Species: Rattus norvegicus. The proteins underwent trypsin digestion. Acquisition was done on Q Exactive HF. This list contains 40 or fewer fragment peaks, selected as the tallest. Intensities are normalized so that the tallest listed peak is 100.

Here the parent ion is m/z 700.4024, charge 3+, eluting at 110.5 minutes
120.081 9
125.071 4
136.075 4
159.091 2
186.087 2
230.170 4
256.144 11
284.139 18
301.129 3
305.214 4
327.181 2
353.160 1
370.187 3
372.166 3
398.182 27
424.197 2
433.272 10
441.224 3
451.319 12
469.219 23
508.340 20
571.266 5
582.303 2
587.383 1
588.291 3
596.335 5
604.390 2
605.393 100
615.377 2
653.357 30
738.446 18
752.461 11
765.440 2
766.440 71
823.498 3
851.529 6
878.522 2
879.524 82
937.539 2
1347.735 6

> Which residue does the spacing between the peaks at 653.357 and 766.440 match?
The difference is 113.083, which corresponds to leucine or isoleucine (L/I), residue mass 113.084.

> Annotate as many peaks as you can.
  605.393 y3
  879.524 b5
  766.440 b4
  653.357 b3
  398.182 int. PWN
  469.219 int. PWNA
  508.340 y2
  738.446 a4
  284.139 int. PW
  451.319 y1
  256.144 int. PW-CO
  752.461 y4
  433.272 b1
  120.081 imm. F
  851.529 a5
  1347.735 b9
  596.335 b2
  305.214 intact tag
  136.075 imm. Y
  301.129 int. WN
  372.166 int. WNA
  823.498 y5
  159.091 imm. W
  186.087 int. NA
  937.539 y6
  587.383 y3-H2O

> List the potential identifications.
[TMTpro]-QYGIIPWNAFPGK[TMTpro]
Estimated probability: 0.99

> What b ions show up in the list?
b1, b2, b3, b4, b5 and b9.